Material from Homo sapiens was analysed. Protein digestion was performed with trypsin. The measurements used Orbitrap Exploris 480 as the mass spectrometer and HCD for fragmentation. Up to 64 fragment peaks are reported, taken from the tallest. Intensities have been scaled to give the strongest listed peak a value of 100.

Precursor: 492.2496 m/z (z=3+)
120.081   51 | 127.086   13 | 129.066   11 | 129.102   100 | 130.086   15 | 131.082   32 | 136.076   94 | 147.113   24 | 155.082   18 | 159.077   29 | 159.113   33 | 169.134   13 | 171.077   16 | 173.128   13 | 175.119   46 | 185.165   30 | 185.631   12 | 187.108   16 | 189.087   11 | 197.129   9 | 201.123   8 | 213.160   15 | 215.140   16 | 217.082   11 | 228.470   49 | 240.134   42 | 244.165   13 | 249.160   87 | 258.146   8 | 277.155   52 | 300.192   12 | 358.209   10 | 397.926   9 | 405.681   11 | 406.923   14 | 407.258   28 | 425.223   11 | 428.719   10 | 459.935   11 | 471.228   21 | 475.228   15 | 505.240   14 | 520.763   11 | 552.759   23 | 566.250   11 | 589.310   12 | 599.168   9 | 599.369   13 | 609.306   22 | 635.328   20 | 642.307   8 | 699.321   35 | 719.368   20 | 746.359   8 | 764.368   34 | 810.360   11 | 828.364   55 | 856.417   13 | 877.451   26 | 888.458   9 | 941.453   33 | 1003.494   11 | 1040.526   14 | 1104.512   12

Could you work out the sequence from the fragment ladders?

Precursor neutral mass is 1473.727 Da (m/z 492.2496, charge state 3+).

From the C-terminus, the y series, with water plus one proton (19.018) as its origin:
y1 147.113: +128.095 = K
y2 244.165: +97.052 = P
y3 358.209: +114.044 = N
y4 505.240: +147.031 = M(+15.99)
y5 642.307: +137.067 = H
y6 699.321: +57.014 = G
y7 828.364: +129.043 = E
y8 941.453: +113.089 = L/I
y9 1104.512: +163.059 = Y
Remainder from the last y ion to MH+: 370.22 = an unresolved gap

b series from the N-terminal end, starting value H+ (1.007):
b2 159.077: +158.070 = a gap, perhaps A + S, or G + T
b3 258.146: +99.069 = V

Across the two ladders, b 258.146 to the complement of y 1104.512: 113.08 = L/I

Result: <158.070>VLYLEGHM[Oxidation]NPK, incomplete where a mass is shown. Leu and Ile weigh the same, so both are written L.

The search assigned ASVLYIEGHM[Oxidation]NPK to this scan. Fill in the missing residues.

The gap of 158.070 is AS, calculated 158.069.
Peptide mass: 1473.729 Da (calculated).

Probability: 99%
Labelled peaks: 147.113 (y1 +K), 244.165 (y2 +P), 358.209 (y3 +N), 505.240 (y4 +M[Oxidation]), 642.307 (y5 +H), 699.321 (y6 +G), 828.364 (y7 +E), 941.453 (y8 +I), 471.228 (y8 2+), 1104.512 (y9 +Y), 552.759 (y9 2+), 609.306 (y10 2+ +L), 159.077 (b2 +AS), 258.146 (b3 +V), 129.102 (y1-H2O), 130.086 (y1-NH3), 635.328 (y6-CH4SO), 764.368 (y7-CH4SO), 810.360 (y7-H2O), 405.681 (y7-H2O 2+), 877.451 (y8-CH4SO), 520.763 (y9-CH4SO 2+), 240.134 (b3-H2O), 131.082 (a2), 300.192 (int(SVL)), 136.076 (imm Y)